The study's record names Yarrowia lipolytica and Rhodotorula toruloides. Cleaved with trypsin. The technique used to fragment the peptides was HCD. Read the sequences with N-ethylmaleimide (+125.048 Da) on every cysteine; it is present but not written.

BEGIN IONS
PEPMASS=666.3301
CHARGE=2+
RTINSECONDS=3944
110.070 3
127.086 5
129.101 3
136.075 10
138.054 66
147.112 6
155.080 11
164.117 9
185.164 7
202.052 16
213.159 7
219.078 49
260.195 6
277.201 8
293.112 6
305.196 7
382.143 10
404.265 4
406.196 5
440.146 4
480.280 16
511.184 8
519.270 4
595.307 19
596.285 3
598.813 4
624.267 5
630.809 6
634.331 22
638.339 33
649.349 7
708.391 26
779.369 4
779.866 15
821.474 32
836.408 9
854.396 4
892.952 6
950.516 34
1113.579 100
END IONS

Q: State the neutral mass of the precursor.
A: The calculation (m/z − 1.00728) × 2 returns 1330.646 Da.

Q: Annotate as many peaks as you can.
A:
129.101 y(1)-H2O
136.075 imm. Y
147.112 y(1)
155.080 b(2)-CH4SO
219.078 b(2)
260.195 y(2)
293.112 internal YE
382.143 b(3)
406.196 internal YEL
440.146 internal M[+15.9949]YE
480.280 y(4)
511.184 b(4)
595.307 y(5)
598.813 y(10)-CH4SO^2
624.267 b(5)
630.809 y(10)^2
634.331 p-CH4SO^2
708.391 y(6)
821.474 y(7)
950.516 y(8)
1113.579 y(9)

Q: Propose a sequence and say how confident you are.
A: AM[+15.9949]YELIDGYLK 99%